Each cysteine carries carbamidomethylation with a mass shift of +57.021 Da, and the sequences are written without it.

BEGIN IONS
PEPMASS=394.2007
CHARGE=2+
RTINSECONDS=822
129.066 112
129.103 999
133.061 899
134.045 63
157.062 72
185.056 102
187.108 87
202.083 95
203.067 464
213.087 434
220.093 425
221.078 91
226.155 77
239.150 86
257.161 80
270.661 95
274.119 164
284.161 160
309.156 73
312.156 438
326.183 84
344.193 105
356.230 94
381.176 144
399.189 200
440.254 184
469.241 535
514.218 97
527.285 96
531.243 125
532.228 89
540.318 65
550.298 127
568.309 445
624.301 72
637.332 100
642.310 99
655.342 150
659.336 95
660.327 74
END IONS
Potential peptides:
#1 GAKPDVSN - 98%
Chemical formula: C32H54N10O13
Calculated mass: 786.3872 Da
Backbone bonds with an ion: 5 of 7
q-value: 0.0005
Organism: Homo sapiens
Observed mass: 786.387 Da
Stretches of unproven order: G1-A2, P4-D5
Peak annotations:
129.066 → b_2+
133.061 → y_1+
187.108 → VS internal
202.083 → y_2-H2O+
203.067 → y_2-NH3+
213.087 → PD internal
220.093 → y_2+
226.155 → KP internal
239.150 → b_3-H2O+
257.161 → b_3+
312.156 → PDV internal
399.189 → PDVS internal
440.254 → KPDV internal
469.241 → b_5+
514.218 → y_5-NH3+
531.243 → y_5+
540.318 → a_6+
550.298 → b_6-H2O+
568.309 → b_6+
637.332 → b_7-H2O+
642.310 → y_6-NH3+
655.342 → b_7+
659.336 → y_6+

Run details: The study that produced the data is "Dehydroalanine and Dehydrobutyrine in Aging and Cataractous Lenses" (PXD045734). Sample organism: Homo sapiens. Sample conditions: material: lens fiber cells; extract: urea-insoluble fraction. Proteins were digested with trypsin. Spectra were recorded on Q Exactive using HCD fragmentation.